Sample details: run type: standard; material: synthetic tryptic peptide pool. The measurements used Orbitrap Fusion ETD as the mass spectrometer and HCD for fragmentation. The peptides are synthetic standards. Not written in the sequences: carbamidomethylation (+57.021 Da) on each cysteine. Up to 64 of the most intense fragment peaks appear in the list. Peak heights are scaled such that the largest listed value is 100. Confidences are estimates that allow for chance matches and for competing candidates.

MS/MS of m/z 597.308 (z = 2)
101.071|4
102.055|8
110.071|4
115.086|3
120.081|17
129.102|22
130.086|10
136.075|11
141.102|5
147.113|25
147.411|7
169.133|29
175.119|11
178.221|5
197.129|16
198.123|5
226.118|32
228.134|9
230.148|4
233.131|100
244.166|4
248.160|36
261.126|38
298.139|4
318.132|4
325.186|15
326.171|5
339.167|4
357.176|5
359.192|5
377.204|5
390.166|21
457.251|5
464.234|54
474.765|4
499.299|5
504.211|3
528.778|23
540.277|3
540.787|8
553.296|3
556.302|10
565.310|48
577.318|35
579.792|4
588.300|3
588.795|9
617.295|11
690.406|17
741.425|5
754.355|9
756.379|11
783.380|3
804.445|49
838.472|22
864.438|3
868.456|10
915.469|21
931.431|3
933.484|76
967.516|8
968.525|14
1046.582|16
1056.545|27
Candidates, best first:
1. M[Oxidation]LENLLSETK [confident, 99%]
Chemical formula: C50H88N12O19S; Matched intensity: 65%; Cleavages seen: 8 of 9; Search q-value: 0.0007
Peak assignments: Imm-E = 102.055, y1-H2O = 129.102, y1-NH3 = 130.086, y1 = 147.113, b2-CH4SO = 197.129, int. NL = 228.134, y2-H2O = 230.148, a2 = 233.131, y2 = 248.160, b2 = 261.126, int. SET = 318.132, b3-CH4SO = 326.171, int. LEN-H2O = 339.167, int. LEN = 357.176, y3-H2O = 359.192, y3 = 377.204, b3 = 390.166, y4 = 464.234, b4 = 504.211, b5-CH4SO = 553.296, prec-CH4SO 2+ = 565.310, y5 = 577.318, prec-H2O 2+ = 588.300, prec-NH3 2+ = 588.795, b5 = 617.295, y6 = 690.406, y7 = 804.445, y8-H2O = 915.469, y8 = 933.484